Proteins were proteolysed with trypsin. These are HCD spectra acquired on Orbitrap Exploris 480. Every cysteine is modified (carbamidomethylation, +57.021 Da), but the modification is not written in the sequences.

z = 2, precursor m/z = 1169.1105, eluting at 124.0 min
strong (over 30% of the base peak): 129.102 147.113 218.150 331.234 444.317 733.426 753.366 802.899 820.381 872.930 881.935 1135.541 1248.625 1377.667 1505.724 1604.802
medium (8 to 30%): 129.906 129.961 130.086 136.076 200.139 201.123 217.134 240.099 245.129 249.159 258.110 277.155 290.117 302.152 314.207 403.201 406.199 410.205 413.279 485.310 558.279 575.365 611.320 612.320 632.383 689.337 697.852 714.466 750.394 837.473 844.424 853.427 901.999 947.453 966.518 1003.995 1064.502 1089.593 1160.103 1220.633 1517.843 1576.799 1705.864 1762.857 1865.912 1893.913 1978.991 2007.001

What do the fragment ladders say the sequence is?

Precursor at m/z 1169.1105 and 2+, hence neutral mass 2336.206 Da.

y ions: C-terminus first, starting mass water plus a proton (19.018):
y1 147.113: +128.095 = K
y2 218.150: +71.037 = A
y3 331.234: +113.084 = L/I
y4 444.317: +113.083 = L/I
y5 575.365: +131.048 = M
y6 632.383: +57.018 = G
y7 733.426: +101.043 = T
y? 1089.593: +356.167 = a gap that this step does not resolve
y? 1517.843: +428.250 = a gap that this step does not resolve
Last y ion to whole peptide (MH+): 819.37 = a gap that this step does not resolve

b series, read from the N-terminus, starting from a proton (1.007):
b2 277.155: +276.148 = a gap that could be L/I + Y
b3 406.199: +129.044 = E
b? 820.381: +414.182 = a gap that this step does not resolve
b? 1064.502: +244.121 = a gap that could be F + P, or L/I + M
b? 1135.541: +71.039 = A
b? 1248.625: +113.084 = L/I
b? 1377.667: +129.042 = E
b? 1505.724: +128.057 = Q
b? 1604.802: +99.078 = V
b? 1705.864: +101.062 = T
b? 1893.913: +188.049 = a gap that could be G + M
b? 2007.001: +113.088 = L/I
Step from the last b ion to MH+ less water: 312.20 = tentatively R + R

What the steps support is (276.148 Da)E(414.182 Da)(244.121 Da)ALEQVTGMLLAK; they leave the rest open. Read L as L or I.

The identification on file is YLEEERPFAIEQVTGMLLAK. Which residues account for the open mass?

276.148: YL, 276.147 by calculation
414.182: EER, 414.186 by calculation
244.121: PF, 244.121 by calculation
The peptide's calculated mass is 2336.209 Da.

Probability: 99%
Marked peaks:
- 129.102: y1-H2O
- 130.086: y1-NH3
- 136.076: imm Y
- 147.113: y1
- 200.139: y2-H2O
- 201.123: y2-NH3
- 217.134: PF-CO internal
- 218.150: y2
- 240.099: EQ-H2O internal
- 245.129: PF internal
- 249.159: a2
- 258.110: EQ internal
- 277.155: b2
- 290.117: TGM internal
- 302.152: GML internal
- 314.207: y3-NH3
- 331.234: y3
- 403.201: TGML internal
- 406.199: b3
- 444.317: y4
- 575.365: y5
- 632.383: y6
- 689.337: b11^2
- 733.426: y7
- 753.366: b12^2
- 802.899: b13^2
- 820.381: b6
- 837.473: y15^2
- 844.424: b14-H2O^2
- 853.427: b14^2
- 872.930: b15-H2O^2
- 881.935: b15^2
- 901.999: y16^2
- 947.453: b16^2
- 966.518: y17^2
- 1003.995: b17^2
- 1064.502: b8
- 1089.593: y10
- 1135.541: b9
- 1160.103: precursor-H2O^2
- 1220.633: a10
- 1248.625: b10
- 1377.667: b11
- 1505.724: b12
- 1517.843: y14
- 1576.799: a13
- 1604.802: b13
- 1705.864: b14
- 1762.857: b15
- 1865.912: a16
- 1893.913: b16
- 1978.991: a17
- 2007.001: b17